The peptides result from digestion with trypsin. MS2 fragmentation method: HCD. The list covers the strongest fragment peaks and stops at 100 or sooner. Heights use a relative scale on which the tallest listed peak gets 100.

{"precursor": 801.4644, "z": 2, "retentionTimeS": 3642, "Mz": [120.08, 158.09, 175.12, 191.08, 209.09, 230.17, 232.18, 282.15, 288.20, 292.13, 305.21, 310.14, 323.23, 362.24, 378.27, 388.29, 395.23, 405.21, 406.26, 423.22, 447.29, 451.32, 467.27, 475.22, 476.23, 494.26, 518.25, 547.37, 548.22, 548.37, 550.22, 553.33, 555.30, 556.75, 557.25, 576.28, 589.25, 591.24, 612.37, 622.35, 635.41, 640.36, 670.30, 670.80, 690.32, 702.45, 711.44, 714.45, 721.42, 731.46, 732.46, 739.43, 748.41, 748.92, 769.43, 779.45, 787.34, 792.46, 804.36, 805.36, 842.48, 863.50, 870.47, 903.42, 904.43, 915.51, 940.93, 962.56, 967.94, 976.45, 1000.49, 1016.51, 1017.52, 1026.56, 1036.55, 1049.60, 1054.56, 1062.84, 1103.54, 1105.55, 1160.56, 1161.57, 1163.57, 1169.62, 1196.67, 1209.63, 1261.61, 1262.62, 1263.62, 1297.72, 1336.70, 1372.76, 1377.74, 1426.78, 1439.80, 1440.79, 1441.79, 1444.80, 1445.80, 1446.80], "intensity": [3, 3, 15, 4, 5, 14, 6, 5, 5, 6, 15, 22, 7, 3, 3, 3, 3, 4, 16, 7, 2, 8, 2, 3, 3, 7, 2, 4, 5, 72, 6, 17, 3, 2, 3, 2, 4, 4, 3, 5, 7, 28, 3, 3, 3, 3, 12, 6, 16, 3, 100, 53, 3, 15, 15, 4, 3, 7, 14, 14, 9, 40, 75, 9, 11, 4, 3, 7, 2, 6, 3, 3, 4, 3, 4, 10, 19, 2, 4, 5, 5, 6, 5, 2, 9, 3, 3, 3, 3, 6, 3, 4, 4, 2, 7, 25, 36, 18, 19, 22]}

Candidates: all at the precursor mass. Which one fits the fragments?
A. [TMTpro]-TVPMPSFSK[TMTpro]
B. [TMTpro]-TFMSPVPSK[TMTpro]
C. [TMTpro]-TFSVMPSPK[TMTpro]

Selected: C, [TMTpro]-TFSVMPSPK[TMTpro]. Matched fragment ions of the b and y series: 3 for A, 6 for B and 14 for C.

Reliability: very high, 99%
Assignments: y1 451.32 | y2 548.37 | y3 635.41 | y4 732.46 | y5 863.50 | y6 962.56 | y7 1049.60 | y8 1196.67 | b1 406.26 | b2 553.33 | b3 640.36 | b4 739.43 | b5 870.47 | b7 1054.56 | y4-H2O 714.45 | b3-H2O 622.35 | b4-H2O 721.42 | b7-H2O 1036.55 | a1 378.27 | a3 612.37 | a4 711.44 | a5 842.48 | a7 1026.56 | parent-H2O^2 792.46 | internal PSP 282.15 | immonium F 120.08 | tag ion 305.21